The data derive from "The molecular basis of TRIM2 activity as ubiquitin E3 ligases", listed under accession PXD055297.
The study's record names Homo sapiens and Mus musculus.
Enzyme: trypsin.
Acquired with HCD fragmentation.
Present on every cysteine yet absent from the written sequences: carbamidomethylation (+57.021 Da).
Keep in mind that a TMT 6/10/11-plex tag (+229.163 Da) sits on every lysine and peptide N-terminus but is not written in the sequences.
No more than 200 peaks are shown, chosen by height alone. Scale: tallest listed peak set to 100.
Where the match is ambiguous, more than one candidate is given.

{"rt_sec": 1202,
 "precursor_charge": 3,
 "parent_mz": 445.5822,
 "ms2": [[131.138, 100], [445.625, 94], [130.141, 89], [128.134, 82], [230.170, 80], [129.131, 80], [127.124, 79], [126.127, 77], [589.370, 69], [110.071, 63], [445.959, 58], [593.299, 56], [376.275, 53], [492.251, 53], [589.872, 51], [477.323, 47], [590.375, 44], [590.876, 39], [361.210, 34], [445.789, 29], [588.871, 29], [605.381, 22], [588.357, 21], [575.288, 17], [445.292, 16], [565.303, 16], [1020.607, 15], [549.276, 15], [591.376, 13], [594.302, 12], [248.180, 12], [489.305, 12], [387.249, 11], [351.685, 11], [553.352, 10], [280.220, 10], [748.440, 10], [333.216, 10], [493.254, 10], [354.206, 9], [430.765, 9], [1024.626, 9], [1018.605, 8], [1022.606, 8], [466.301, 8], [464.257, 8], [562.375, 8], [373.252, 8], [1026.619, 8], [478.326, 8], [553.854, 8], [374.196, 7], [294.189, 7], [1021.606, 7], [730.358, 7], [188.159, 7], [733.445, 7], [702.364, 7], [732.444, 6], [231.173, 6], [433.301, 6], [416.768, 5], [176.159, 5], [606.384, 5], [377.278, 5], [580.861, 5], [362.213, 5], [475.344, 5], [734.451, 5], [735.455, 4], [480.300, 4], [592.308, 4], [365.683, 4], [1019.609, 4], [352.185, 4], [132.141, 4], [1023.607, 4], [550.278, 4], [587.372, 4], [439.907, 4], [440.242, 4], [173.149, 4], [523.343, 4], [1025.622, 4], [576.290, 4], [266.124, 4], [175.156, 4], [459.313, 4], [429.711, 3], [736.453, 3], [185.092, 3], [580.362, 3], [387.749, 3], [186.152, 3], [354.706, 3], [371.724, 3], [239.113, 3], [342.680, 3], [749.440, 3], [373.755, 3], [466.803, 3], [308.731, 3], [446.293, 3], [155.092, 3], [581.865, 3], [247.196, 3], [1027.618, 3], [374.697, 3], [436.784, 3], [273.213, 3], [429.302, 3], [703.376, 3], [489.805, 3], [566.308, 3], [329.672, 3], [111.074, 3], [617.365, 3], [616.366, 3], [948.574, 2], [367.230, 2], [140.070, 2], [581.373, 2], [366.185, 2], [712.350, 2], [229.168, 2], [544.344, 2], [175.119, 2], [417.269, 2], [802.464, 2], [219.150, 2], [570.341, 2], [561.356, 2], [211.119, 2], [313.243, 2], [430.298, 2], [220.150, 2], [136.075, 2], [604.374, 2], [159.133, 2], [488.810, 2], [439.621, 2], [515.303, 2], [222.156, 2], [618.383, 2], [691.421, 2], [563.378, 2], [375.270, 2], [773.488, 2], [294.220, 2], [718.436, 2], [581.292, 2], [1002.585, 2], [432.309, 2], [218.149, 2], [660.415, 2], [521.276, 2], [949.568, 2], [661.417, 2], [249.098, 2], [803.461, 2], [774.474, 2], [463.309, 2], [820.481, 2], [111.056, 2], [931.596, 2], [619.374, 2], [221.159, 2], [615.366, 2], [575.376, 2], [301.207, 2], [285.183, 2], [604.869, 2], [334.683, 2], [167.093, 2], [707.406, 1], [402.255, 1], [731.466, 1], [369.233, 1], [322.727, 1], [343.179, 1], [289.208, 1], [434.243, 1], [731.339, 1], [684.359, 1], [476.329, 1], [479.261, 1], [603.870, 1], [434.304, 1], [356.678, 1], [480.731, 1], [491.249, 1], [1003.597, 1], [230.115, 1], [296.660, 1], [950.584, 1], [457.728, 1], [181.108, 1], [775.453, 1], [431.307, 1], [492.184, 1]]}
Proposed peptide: MMTHQTK, 99%
Precursor mass error: -0.3 ppm | Share of listed intensity explained: 54% | Cleavages seen: 6 of 6 | Observed mass: 1333.725 Da | Residues the ladder does not order: none
Peak labels: y1 at 376.275 | y2 at 477.323 | y3 at 605.381 | y4(2+) at 371.724 | b1 at 361.210 | b2 at 492.251 | b3 at 593.299 | b4 at 730.358 | b4(2+) at 365.683 | b5(2+) at 429.711 | y2-H2O at 459.313 | y3-H2O at 587.372 | y3-NH3 at 588.357 | y3-H2O(2+) at 294.189 | b3-H2O at 575.288 | b4-H2O at 712.350 | b4-H2O(2+) at 356.678 | a1 at 333.216 | a2 at 464.257 | a3 at 565.303 | a4 at 702.364 | precursor-NH3(3+) at 439.907 | internal-TH-CO at 211.119 | internal-QT at 230.115 | internal-TH at 239.113 | internal-HQ at 266.124 | immonium H at 110.071 | cleaved tag at 230.170 | reporter at 126.127 | reporter at 127.124 | reporter at 128.134 | reporter at 129.131 | reporter at 130.141 | reporter at 131.138 | immonium H iso1 at 111.074 | reporter iso1 at 132.141 | cleaved tag iso1 at 231.173 | b1 iso1 at 362.213 | b4(2+) iso1 at 366.185 | y1 iso1 at 377.278 | precursor-NH3(3+) iso1 at 440.242 | y2 iso1 at 478.326 | b2 iso1 at 493.254 | a3 iso1 at 566.308 | b3-H2O iso1 at 576.290 | b3 iso1 at 594.302 | y3 iso1 at 606.384